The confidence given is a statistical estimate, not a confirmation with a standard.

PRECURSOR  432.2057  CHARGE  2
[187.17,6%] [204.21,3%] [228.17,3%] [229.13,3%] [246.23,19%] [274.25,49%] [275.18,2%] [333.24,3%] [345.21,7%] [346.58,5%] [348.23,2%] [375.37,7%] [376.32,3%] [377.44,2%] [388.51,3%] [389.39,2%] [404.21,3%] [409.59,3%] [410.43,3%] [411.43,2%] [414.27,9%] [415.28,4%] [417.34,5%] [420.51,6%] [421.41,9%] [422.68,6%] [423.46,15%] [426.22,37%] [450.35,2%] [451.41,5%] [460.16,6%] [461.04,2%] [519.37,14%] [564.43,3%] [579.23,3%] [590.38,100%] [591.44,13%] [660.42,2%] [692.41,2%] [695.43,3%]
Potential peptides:
  SWAWEGK - 95%
Mods: none
Precursor mass error: -0.6 ppm
Bond coverage: 4 of 6
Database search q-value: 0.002
Residues whose order the peaks leave open: S1-W2, G6-K7
Fragment ions: 187.17 -> y2-NH3+, 204.21 -> y2+, 246.23 -> a2+, 274.25 -> b2+, 333.24 -> y3+, 345.21 -> b3+, 423.46 -> prec-H2O++, 519.37 -> y4+, 590.38 -> y5+, 591.44 -> y5+ isotope, 660.42 -> b5+

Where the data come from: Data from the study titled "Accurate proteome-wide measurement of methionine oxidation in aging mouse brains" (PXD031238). Sampled organism(s): Mus musculus. Conditions of this sample: strain: C57BL/6; material: brain cortex. Digested with trypsin. The mass spectrometer used was Orbitrap Fusion Lumos, with CID as the fragmentation method. Expect fragment mass errors of up to 0.5 m/z.